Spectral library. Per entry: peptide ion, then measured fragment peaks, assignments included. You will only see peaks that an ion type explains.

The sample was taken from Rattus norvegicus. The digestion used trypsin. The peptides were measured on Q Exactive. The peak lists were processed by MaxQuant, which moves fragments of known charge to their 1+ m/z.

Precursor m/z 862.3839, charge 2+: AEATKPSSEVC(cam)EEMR
173.092|8 <a2>
175.119|5 <y1>
201.086|12 <b2>
212.139|3 <internal TK-18>
230.149|11 <internal TK>
272.123|9 <b3>
283.175|4 <internal ATK-18>
301.186|1 <internal ATK>
306.158|4 <y2>
345.175|2 <a4>
355.160|4 <b4-18>
373.171|7 <b4>
435.203|1 <y3>
483.255|3 <b5-18>
724.274|2 <y5>
823.341|3 <y6>
952.381|2 <y7>
1039.422|3 <y8>
1126.451|5 <y9>
1205.493|2 <y10-18>
1206.480|2 <y10-17>
1223.500|100 <y10>
1351.594|5 <y11>
1452.649|2 <y12>
Posterior probability: 99%

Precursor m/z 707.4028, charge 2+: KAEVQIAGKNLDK
101.071|7 <Q immonium>
101.108|9 <a1>
102.055|7 <E immonium>
129.102|100 <y1-18>
130.086|14 <y1-17>
147.112|27 <y1>
357.212|13 <y3-18>
556.305|4 <b5>
617.350|4 <y5>
669.390|5 <b6>
745.408|4 <y7>
797.448|5 <b8>
858.491|10 <y8>
986.550|4 <y9>
1039.562|10 <b10>
1285.698|10 <y12>
Posterior probability: 90%

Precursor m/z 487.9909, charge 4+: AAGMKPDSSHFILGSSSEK
143.081|12 <b2>
147.112|22 <y1>
173.092|100 <y3-18^2>
258.145|7 <y2-18>
363.187|11 <y3>
450.218|10 <y4>
491.726|6 <b10^2>
524.205|8 <internal PDSSH>
537.248|7 <y5>
594.275|35 <y6>
671.274|8 <internal PDSSHF>
707.354|32 <y7>
820.439|23 <y8>
967.497|8 <y9>
1490.709|23 <y14>
Posterior probability: 99%

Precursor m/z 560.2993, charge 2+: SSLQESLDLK
84.045|8 <E-18 immonium>
84.081|13 <K-17 immonium>
86.097|100 <L/I immonium>
101.071|9 <Q immonium>
102.055|6 <E immonium>
129.102|13 <y1-18>
130.086|9 <y1-17>
147.076|9 <a2>
147.113|20 <y1>
157.061|2 <b2-18>
173.128|13 <internal SL-28>
175.071|7 <b2>
183.113|2 <internal SL-18>
199.071|2 <internal ES-18>
201.123|6 <internal SL>
217.082|2 <internal ES>
229.118|4 <internal LD>
242.149|11 <internal LQ>
260.196|22 <y2>
270.145|10 <b3-18>
316.150|7 <internal SLD>
357.215|2 <y3-18>
371.193|3 <internal LQE>
375.224|8 <y3>
407.717|4 <y7-18^2>
445.190|3 <internal ESLD>
488.305|3 <y4>
575.340|10 <y5>
704.381|21 <y6>
815.412|14 <y7-17>
832.442|9 <y7>
945.521|4 <y8>
Posterior probability: 99%